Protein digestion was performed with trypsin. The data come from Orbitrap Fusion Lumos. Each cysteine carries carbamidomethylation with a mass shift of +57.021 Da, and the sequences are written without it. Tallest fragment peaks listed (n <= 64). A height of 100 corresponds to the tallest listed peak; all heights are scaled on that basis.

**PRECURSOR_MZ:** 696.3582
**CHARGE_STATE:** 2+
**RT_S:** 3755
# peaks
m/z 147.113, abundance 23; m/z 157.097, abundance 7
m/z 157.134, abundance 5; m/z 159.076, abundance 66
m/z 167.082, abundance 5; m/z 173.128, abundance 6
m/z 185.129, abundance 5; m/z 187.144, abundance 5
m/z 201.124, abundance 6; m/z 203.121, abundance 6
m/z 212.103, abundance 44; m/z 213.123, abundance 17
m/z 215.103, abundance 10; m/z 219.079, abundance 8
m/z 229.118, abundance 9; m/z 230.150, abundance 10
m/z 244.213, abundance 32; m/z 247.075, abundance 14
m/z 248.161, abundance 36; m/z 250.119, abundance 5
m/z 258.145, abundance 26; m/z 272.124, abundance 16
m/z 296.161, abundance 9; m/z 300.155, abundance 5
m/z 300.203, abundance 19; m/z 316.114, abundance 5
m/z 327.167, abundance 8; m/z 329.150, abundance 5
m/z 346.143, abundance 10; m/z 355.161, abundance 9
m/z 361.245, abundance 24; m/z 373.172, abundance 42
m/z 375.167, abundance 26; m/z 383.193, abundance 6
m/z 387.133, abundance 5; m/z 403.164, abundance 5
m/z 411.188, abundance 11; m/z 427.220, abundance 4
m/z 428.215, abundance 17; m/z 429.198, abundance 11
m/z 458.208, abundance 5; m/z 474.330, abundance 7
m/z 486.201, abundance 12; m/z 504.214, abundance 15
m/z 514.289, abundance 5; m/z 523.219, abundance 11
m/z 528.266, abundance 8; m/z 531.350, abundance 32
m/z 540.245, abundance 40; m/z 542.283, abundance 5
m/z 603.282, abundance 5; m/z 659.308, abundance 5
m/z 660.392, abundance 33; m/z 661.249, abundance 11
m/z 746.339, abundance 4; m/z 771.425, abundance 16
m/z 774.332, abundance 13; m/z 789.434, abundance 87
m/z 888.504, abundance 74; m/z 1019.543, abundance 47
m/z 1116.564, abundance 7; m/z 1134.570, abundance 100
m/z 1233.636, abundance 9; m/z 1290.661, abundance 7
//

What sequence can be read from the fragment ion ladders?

From precursor m/z 696.3582 and charge 2+, the neutral mass comes to 1390.702 Da.

The y series goes from the C-terminus, and its starting value is water plus a proton (19.018):
y1 147.113: +128.095 = K
y2 248.161: +101.048 = T
y3 361.245: +113.084 = L/I
y4 474.330: +113.085 = L/I
y5 531.350: +57.020 = G
y6 660.392: +129.042 = E
y7 789.434: +129.042 = E
y8 888.504: +99.070 = V
y9 1019.543: +131.039 = M
y10 1134.570: +115.027 = D
y11 1233.636: +99.066 = V
y12 1290.661: +57.025 = G
Remainder from the last y ion to MH+: 101.05 = T

Here is the b series, read from the N-terminus and starting from a proton (1.007):
b2 159.076: +158.069 = a gap that fits A + S, or G + T (order open)
b3 258.145: +99.069 = V
b4 373.172: +115.027 = D
b5 504.214: +131.042 = M
b6 603.282: +99.068 = V

Assigned peptide TGVDMVEEGLITK, theoretical mass 1390.701 Da. Note that the steps do not separate L from I.

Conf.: confident, 99%
Annotation:
* 147.113 = y1
* 157.097 = int. GV
* 159.076 = b2
* 201.124 = int. VE-28
* 215.103 = int. VD
* 219.079 = int. DM-28
* 229.118 = int. VE
* 230.150 = a3
* 247.075 = int. DM
* 248.161 = y2
* 258.145 = b3
* 272.124 = int. GVD
* 300.155 = int. EGL
* 316.114 = int. EEG
* 346.143 = int. VDM
* 355.161 = b4-18
* 361.245 = y3
* 373.172 = b4
* 403.164 = int. GVDM
* 429.198 = int. EEGL
* 474.330 = y4
* 486.201 = b5-18
* 504.214 = b5
* 531.350 = y5
* 603.282 = b6
* 660.392 = y6
* 771.425 = y7-18
* 789.434 = y7
* 888.504 = y8
* 1019.543 = y9
* 1116.564 = y10-18
* 1134.570 = y10
* 1233.636 = y11
* 1290.661 = y12